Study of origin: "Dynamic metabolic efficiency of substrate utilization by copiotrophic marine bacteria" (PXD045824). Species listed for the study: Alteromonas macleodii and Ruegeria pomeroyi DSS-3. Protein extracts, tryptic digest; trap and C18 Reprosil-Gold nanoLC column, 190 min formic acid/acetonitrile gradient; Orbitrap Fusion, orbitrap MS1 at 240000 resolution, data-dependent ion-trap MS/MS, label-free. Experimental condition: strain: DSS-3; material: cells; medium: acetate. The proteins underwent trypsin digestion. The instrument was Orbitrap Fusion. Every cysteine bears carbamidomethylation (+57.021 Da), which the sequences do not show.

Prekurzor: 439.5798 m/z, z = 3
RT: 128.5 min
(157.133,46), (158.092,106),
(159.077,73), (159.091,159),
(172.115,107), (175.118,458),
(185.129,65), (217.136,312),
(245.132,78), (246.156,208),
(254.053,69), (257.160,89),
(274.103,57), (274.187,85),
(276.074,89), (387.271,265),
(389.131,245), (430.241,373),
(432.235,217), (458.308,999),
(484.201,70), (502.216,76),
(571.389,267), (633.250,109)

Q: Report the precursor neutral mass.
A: 1315.718 Da [(m/z − 1.00728) × 3].

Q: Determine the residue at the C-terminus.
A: Arginine, i.e. R.

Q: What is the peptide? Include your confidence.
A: MISADDLIALVR, 99%

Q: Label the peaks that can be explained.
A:
m/z 157.13: int IA-28
m/z 158.09: y1-17
m/z 159.08: int SA
m/z 175.12: y1
m/z 185.13: int IA
m/z 217.14: a2
m/z 245.13: b2
m/z 257.16: y2-17
m/z 274.10: int SAD
m/z 274.19: y2
m/z 387.27: y3
m/z 389.13: int SADD
m/z 458.31: y4
m/z 571.39: y5
m/z 633.25: b6

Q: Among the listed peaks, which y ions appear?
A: y1, y2, y3, y4 and y5.

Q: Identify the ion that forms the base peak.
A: m/z 458.308, ion y4, the last 4 residues (ALVR), charge 1+.

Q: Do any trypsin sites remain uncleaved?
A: No site was missed.